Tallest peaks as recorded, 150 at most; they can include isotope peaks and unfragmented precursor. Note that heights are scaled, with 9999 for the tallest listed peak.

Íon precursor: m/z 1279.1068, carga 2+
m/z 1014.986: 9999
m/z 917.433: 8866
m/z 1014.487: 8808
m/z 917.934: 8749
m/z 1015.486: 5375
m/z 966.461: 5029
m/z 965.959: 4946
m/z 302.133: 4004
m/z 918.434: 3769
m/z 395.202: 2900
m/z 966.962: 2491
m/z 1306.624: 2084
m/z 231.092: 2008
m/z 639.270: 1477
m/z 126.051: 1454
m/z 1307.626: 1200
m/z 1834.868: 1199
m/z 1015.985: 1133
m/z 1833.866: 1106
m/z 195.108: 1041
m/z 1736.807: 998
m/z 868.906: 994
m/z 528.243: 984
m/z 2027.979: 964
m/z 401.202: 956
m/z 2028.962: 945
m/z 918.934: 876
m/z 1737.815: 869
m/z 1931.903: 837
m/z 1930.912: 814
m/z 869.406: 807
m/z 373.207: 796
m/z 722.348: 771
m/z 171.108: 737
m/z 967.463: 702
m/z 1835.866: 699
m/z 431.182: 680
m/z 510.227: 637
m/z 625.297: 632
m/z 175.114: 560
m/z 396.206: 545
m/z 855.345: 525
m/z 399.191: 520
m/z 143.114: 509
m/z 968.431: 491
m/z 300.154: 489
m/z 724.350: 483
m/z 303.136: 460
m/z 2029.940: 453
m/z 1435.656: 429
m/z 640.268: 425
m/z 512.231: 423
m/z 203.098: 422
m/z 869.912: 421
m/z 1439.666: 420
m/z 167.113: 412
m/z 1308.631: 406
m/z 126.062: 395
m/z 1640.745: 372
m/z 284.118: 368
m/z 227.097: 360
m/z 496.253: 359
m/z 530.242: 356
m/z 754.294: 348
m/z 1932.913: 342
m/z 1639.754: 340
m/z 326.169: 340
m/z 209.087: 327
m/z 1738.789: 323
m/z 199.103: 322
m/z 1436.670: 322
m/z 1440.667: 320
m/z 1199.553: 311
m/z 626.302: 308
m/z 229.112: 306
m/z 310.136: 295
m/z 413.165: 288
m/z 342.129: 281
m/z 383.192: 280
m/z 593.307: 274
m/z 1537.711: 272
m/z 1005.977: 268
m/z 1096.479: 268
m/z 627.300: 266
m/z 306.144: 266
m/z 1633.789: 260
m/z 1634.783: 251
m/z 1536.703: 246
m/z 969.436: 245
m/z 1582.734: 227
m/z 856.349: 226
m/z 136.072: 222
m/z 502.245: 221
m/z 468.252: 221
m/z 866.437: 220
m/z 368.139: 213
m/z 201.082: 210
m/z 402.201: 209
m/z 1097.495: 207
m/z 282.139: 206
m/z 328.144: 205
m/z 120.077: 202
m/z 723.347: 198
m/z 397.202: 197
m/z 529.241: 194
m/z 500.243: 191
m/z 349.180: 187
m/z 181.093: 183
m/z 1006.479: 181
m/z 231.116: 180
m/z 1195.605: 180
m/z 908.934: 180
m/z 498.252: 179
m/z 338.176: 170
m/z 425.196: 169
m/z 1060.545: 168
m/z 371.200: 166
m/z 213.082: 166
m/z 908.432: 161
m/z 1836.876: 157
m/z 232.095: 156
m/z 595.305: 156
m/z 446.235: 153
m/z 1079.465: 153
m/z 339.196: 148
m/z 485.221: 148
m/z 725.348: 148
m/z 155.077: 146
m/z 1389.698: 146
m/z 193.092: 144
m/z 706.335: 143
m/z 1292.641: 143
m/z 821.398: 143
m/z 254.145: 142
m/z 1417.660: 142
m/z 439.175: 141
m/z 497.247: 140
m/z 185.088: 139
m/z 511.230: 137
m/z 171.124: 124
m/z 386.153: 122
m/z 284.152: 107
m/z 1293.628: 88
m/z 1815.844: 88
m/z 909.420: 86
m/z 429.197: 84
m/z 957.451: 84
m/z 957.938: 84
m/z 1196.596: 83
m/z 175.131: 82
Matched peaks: 338.176 -> y2 | 395.202 -> y3 | 510.227 -> y4 | 639.270 -> y5 | 754.294 -> y6 | 855.345 -> y7 | 968.431 -> y8 | 1096.479 -> y9 | 1306.624 -> y11 | 1435.656 -> y12 | 1582.734 -> y13 | 1639.754 -> y14 | 1736.807 -> y15 | 868.906 -> y15^2 | 1833.866 -> y16 | 917.433 -> y16^2 | 1930.912 -> y17 | 965.959 -> y17^2 | 2027.979 -> y18 | 1014.487 -> y18^2 | 302.133 -> b3 | 401.202 -> b4 | 530.242 -> b5 | 724.350 -> b7 | 821.398 -> b8 | 1079.465 -> y9-NH3 | 1417.660 -> y12-H2O | 1815.844 -> y16-H2O | 908.432 -> y16-H2O^2 | 1005.977 -> y18-NH3^2 | 383.192 -> b4-H2O | 512.231 -> b5-H2O | 706.335 -> b7-H2O | 373.207 -> a4 | 300.154 -> EAV internal | 326.169 -> VEP internal | 429.197 -> EAVE internal | 446.235 -> PPPPG internal | 496.253 -> PPPGF internal | 528.243 -> PPGFE internal | 593.307 -> PPPPGF internal | 625.297 -> PPPGFE internal | 303.136 -> b3 M+1 | 396.206 -> y3 M+1 | 511.230 -> y4 M+1 | 626.302 -> PPPGFE internal M+1 | 640.268 -> y5 M+1 | 725.348 -> b7 M+1 | 856.349 -> y7 M+1 | 869.406 -> y15^2 M+1 | 869.912 -> y15^2 M+2 | 908.934 -> y16-H2O^2 M+1 | 917.934 -> y16^2 M+1 | 918.434 -> y16^2 M+2 | 918.934 -> y16^2 M+3 | 966.461 -> y17^2 M+1 | 966.962 -> y17^2 M+2 | 967.463 -> y17^2 M+3 | 969.436 -> y8 M+1 | 1006.479 -> y18-NH3^2 M+1 | 1014.986 -> y18^2 M+1 | 1015.486 -> y18^2 M+2 | 1015.985 -> y18^2 M+3 | 1307.626 -> y11 M+1 | 1308.631 -> y11 M+2 | 1436.670 -> y12 M+1 | 1640.745 -> y14 M+1 | 1737.815 -> y15 M+1 | 1834.868 -> y16 M+1 | 1835.866 -> y16 M+2 | 1836.876 -> y16 M+3 | 1931.903 -> y17 M+1 | 1932.913 -> y17 M+2
Possible identities:
  TEAVEPPPPGFEPLQLTDEDGYR (0.99)
Modifications: none | Formula: C114H169N27O40 | Precursor error: -1.2 ppm | Matched intensity: 80% | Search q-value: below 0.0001 | Taxon: Drosophila melanogaster | Order not fixed by the main ion series: T1-A3, P13-L14, Y22-R23

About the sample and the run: Species sampled: Drosophila melanogaster. Proteins were cut into peptides with trypsin. Note that the data were acquired on Q Exactive with HCD fragmentation.